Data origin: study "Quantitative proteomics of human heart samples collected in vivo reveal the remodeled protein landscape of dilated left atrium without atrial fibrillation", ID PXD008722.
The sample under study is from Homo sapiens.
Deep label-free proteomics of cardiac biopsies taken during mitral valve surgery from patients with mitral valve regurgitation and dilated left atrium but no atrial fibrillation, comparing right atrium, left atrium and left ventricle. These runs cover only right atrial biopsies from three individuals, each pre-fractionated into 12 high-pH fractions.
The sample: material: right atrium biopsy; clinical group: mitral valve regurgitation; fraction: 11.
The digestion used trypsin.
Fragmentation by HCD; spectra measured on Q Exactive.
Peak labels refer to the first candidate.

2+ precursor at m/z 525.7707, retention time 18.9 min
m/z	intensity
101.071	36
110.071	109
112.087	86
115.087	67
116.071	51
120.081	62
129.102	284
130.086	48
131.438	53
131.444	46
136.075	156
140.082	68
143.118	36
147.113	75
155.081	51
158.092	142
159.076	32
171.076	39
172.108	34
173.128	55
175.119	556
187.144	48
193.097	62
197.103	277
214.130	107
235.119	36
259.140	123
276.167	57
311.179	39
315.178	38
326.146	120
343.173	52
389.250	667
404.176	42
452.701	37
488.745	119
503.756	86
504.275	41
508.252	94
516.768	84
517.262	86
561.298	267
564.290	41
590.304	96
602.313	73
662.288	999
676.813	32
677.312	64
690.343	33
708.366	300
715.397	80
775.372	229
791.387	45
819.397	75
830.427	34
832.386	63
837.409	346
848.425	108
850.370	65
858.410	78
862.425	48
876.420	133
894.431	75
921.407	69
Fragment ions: 112.087 = R-NH3 immonium | 120.081 = F immonium | 158.092 = y1-NH3 | 175.119 = y1 | 197.103 = b2-NH3 | 214.130 = b2 | 259.140 = y2-NH3 | 276.167 = y2 | 315.178 = a3 | 326.146 = b3-NH3 | 343.173 = b3 | 389.250 = y3 | 488.745 = y8-NH3++ | 504.275 = y4 | 516.768 = precursor-H2O++ | 561.298 = y5 | 662.288 = b6 | 708.366 = y6 | 775.372 = b7 | 819.397 = y7-H2O | 837.409 = y7 | 848.425 = a8 | 858.410 = b8-H2O | 876.420 = b8
Possible identities:
1. GREFGN(+0.98)LTR 0.99
PTMs: deamidation on N6
Calculated monoisotopic mass: 1049.5254 Da
Error: +1.4 ppm
Share of listed intensity explained: 66%
Measured neutral mass: 1049.527 Da
Order not fixed by the main ion series: G1-R2